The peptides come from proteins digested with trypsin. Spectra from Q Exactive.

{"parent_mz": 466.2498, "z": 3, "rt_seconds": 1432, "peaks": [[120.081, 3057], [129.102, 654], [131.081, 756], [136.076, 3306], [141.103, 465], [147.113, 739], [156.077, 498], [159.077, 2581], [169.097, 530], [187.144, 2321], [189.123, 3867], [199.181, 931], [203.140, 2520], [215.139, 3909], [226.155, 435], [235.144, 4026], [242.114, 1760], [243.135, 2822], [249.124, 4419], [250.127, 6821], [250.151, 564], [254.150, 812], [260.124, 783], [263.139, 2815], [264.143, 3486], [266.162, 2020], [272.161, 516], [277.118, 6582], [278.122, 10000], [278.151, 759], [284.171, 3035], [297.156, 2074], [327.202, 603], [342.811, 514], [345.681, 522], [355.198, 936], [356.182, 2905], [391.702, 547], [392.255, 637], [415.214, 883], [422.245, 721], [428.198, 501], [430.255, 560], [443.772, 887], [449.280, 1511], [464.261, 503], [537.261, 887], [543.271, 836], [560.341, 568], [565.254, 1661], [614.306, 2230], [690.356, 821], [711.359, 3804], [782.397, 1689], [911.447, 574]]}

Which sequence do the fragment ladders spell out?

Neutral precursor mass: 1395.728 Da, from m/z 466.2498 at charge 3+.

The y ladder begins at 19.018 (water plus a proton) and is read from the C-terminus:
y1 147.113: +128.095 = K
y2 284.171: +137.058 = H
y3 415.214: +131.043 = M
y4 543.271: +128.057 = Q
y5 614.306: +71.035 = A
y6 711.359: +97.053 = P
y7 782.397: +71.038 = A
y8 911.447: +129.050 = E
Delta (MH+ - last y): 485.29 = residues not identified by this step

b series read N-terminus first; origin at a proton (1.007):
b2 159.077: +158.070 = maybe A + S, or G + T; order not shown
b3 260.124: +101.047 = T

Joining the ladders at b 260.124 and y 911.447: 226.17 = maybe L/I + L/I

From these steps alone: [gap 158.070]T[gap 226.17]EAPAQMHK.

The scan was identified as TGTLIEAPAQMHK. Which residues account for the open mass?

TG accounts for the 158.070 gap (calc. 158.069).
LI accounts for the 226.17 gap (calc. 226.168).
The whole peptide comes to 1395.718 Da, against 1395.728 measured.

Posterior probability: 90%
Fragment ions: 129.102 y1-18, 131.081 a2, 147.113 y1, 159.077 b2, 242.114 b3-18, 254.150 int. GTL-18, 260.124 b3, 266.162 y2-18, 272.161 int. GTL, 284.171 y2, 297.156 int. PAQ, 355.198 b4-18, 356.182 y6^2, 391.702 y7^2, 415.214 y3, 428.198 int. PAQM, 543.271 y4, 565.254 int. PAQMH, 614.306 y5, 711.359 y6, 782.397 y7, 911.447 y8